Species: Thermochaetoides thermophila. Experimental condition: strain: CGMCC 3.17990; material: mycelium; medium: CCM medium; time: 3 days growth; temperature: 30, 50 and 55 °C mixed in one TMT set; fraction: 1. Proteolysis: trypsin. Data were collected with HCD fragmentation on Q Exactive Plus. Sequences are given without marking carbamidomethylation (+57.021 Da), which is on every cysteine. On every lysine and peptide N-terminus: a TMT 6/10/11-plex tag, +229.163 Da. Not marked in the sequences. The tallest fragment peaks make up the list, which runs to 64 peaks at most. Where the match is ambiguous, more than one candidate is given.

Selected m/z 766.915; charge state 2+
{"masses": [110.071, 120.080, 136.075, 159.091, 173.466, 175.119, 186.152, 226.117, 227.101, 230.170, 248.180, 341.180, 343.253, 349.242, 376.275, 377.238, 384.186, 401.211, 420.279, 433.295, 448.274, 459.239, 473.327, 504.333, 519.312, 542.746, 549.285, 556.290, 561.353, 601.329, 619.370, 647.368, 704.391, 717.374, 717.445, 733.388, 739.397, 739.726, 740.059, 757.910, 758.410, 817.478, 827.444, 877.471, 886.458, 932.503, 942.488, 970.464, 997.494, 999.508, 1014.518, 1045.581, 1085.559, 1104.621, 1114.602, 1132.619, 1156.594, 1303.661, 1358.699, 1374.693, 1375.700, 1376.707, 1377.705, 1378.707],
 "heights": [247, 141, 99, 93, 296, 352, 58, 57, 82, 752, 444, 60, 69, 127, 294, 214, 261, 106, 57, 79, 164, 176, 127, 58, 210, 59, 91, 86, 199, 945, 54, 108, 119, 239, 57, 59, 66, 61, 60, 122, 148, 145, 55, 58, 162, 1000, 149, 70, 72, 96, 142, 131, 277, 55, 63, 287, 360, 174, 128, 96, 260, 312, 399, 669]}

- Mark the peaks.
  175.119 y1, 401.211 y3, 601.329 y5, 886.458 y8, 1014.518 y9, 1085.559 y10, 1156.594 y11, 377.238 b1, 448.274 b2, 519.312 b3, 647.368 b4, 704.391 b5, 817.478 b6, 932.503 b7, 1045.581 b8, 1132.619 b9, 384.186 y3-NH3, 997.494 y9-NH3, 1114.602 b9-H2O, 349.242 a1, 420.279 a2, 1104.621 a9, 757.910 prec-H2O²⁺, 227.101 int PE, 120.080 imm F, 230.170 intact tag, 758.410 prec-H2O²⁺ 13C

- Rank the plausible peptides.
  FAAQGLDLSPER (99%)